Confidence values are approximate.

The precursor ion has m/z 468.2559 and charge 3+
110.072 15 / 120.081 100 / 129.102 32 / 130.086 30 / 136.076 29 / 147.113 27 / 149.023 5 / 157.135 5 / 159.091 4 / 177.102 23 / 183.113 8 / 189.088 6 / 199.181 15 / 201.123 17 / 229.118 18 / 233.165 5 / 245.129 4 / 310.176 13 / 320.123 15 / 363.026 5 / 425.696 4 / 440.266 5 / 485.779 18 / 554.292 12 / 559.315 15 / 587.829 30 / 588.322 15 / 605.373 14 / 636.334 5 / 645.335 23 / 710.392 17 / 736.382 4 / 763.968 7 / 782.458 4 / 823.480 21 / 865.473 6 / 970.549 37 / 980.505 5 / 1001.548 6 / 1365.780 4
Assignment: LDGFFIRPFYK, 0.99
Mods: none
Molecular formula: C71H99N15O15
Precursor mass error: +1.0 ppm
Matched intensity: 73%
Cleavages seen: 9 of 10
Neutral mass: 1401.746 Da
Peak assignments:
120.081,immonium F
129.102,y1-H2O
130.086,y1-NH3
136.076,immonium Y
147.113,y1
201.123,a2
229.118,b2
245.129,internal PF
310.176,y2
320.123,internal DGF
485.779,y7++
554.292,y4
559.315,y8++
587.829,y9++
636.334,y10-H2O++
645.335,y10++
710.392,y5
823.480,y6
970.549,y7

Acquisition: This sample is of Homo sapiens origin. Conditions of this sample: run type: fraction series; strain: Hep3B; material: cells; health: hepatocellular carcinoma; method: Q Exactive, data-dependent LC-MS/MS; fraction: fraction 20. For these spectra the fragmentation method was HCD.